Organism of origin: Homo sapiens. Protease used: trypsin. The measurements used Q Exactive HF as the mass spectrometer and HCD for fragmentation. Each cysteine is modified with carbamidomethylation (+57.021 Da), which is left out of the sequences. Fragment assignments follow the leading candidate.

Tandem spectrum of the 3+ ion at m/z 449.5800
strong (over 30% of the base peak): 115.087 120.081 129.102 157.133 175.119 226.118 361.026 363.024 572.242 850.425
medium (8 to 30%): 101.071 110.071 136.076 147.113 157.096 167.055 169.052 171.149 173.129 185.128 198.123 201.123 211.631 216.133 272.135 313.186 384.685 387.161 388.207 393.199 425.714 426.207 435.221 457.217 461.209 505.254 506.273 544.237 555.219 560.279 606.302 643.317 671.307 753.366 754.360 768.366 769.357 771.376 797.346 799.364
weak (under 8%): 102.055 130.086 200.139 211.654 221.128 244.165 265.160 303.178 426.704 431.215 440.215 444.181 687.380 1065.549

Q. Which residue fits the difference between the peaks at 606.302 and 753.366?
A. The gap comes to 147.064. The residue that fits is phenylalanine (F), residue mass 147.068.

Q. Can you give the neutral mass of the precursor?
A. Subtract 1.00728 from the m/z and multiply the result by 3: 1345.718 Da.

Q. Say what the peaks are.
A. 850.425 y7; 120.081 F immonium; 157.133 a2; 175.119 y1; 505.254 y4; 606.302 y5; 185.128 b2; 388.207 y10+++; 313.186 int PSK; 753.366 y6; 425.714 y7++; 1065.549 y9

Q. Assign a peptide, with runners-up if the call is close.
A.
1. LAPSKPFTGCIR (confident, 99%)